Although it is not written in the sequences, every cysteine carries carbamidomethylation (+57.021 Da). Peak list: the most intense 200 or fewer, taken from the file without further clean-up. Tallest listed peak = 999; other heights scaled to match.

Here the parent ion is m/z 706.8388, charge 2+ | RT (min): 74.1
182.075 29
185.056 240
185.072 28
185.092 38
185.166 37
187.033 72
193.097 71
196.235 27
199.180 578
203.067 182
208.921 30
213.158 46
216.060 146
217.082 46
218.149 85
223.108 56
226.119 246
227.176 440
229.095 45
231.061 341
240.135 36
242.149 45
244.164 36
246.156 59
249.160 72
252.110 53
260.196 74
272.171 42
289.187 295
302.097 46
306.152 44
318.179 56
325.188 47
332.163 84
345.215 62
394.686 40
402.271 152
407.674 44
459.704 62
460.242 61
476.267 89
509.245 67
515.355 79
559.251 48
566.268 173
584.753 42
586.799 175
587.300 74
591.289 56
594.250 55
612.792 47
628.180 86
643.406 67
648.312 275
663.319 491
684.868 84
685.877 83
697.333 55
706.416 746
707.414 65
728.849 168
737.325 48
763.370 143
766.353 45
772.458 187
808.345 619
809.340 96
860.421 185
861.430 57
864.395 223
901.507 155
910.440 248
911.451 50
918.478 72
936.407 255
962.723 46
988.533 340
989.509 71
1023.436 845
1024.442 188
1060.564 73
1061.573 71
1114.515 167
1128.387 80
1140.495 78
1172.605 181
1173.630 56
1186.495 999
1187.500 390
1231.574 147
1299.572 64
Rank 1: ILYSQCGDVMRA (99%)
PTMs: only the fixed ones
Elemental formula: C59H97N17O19S2
Calculated monoisotopic mass: 1411.6588 Da
Precursor error: +3.0 ppm
Matched intensity: 37%
Cleavages seen: 9 of 11
Annotation: 1186.50 is y10; 1023.44 is y9; 808.35 is y7; 199.18 is a2; 227.18 is b2; 1187.50 is y10 isotope; 648.31 is y6; 936.41 is y8; 1024.44 is y9 isotope; 476.27 is y4; 1299.57 is y11; 459.70 is y8-H2O++; 246.16 is y2; 591.29 is y5; 584.75 is y10-H2O++

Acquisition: Taxonomy: Homo sapiens. Experimental condition: run type: fraction series; material: cell lysate tryptic digest; method: 2D SCX-RP UHPLC-MS/MS, long gradients; fraction: SCX 20 mM salt step. Peptides were fragmented with HCD.